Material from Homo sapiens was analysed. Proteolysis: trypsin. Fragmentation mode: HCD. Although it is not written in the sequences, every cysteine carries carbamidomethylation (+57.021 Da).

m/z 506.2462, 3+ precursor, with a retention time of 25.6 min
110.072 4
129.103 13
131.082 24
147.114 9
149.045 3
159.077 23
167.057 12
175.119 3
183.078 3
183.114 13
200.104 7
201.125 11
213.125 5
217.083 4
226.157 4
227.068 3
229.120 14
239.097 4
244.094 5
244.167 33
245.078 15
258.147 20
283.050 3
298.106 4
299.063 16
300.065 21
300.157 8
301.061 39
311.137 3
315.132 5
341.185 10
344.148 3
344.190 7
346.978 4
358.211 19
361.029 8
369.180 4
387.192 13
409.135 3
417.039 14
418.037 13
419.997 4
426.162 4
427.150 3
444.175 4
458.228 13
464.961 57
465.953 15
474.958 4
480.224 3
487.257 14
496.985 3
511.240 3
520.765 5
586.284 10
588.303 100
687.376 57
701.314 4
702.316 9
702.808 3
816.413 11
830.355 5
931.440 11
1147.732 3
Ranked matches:
1. SAVEAQN(deam)EVTENPK | 98%
Precursor mass error: +7.6 ppm | Matched intensity: 64% | Bonds covered: 12 of 13 | Organism: Homo sapiens | Neutral mass: 1515.717 Da
Fragment ions: y5 = 588.303, y6 = 687.376, y2 = 244.167, a2 = 131.082, b2 = 159.077, b3 = 258.147, y3 = 358.211, internal N(deam)E = 245.078, y4 = 487.257, internal VE = 229.120, internal VT-H2O = 183.114, y1-H2O = 129.103, b5 = 458.228, b4 = 387.192, y8 = 931.440, internal VT = 201.125, y7 = 816.413, y3-NH3 = 341.185, b6 = 586.284, y1 = 147.114, internal AVE = 300.157, internal AQ = 200.104, y6^2 = 344.190, internal AQN(deam) = 315.132, b8 = 830.355, internal QN(deam) = 244.094, b4-H2O = 369.180, y2-H2O = 226.157, internal N(deam)E-CO = 217.083, internal EAQN(deam) = 444.175, b7 = 701.314, internal N(deam)EV = 344.148, internal N(deam)E-H2O = 227.068